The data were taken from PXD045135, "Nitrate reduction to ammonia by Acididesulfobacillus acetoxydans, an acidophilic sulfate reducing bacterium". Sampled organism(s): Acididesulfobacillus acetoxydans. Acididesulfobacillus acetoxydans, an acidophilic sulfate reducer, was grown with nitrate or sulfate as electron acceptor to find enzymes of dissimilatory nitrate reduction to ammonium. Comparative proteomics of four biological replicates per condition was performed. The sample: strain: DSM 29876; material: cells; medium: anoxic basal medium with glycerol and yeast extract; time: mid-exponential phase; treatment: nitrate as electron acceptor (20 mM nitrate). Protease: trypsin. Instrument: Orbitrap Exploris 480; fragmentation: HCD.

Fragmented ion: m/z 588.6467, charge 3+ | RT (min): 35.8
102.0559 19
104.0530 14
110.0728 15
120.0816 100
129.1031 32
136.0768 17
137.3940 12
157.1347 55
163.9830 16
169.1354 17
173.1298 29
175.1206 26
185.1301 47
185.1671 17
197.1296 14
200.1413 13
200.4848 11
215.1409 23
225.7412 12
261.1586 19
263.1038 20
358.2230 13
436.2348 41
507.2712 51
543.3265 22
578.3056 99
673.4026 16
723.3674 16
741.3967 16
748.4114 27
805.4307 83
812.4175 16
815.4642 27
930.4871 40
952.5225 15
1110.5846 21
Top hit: ALASDPVSAFGGIAAFNR
Probability: 0.99
Chemical formula: C79H122N22O24 | Calculated monoisotopic mass: 1762.9002 Da | Error: +10.2 ppm | Explained intensity: 63% | Bond coverage: 10 of 17 | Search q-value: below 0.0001 | Protein: Bifunctional purine biosynthesis protein PurH (purH, A0A8S0VWK8) | Protein's organism: Acididesulfobacillus acetoxydans | Residues whose order the peaks leave open: A1-L2, A3-V7, G12-I13, F16-N17
Annotated peaks: 120.0816 is immonium F | 157.1347 is a2 | 169.1354 is int PV-CO | 175.1206 is y1 | 185.1301 is b2 | 197.1296 is int PV | 436.2348 is y3 | 507.2712 is y4 | 578.3056 is y5 | 723.3674 is b8-H2O | 741.3967 is b8 | 748.4114 is y7 | 805.4307 is y8 | 812.4175 is b9 | 952.5225 is y9 | 1110.5846 is y11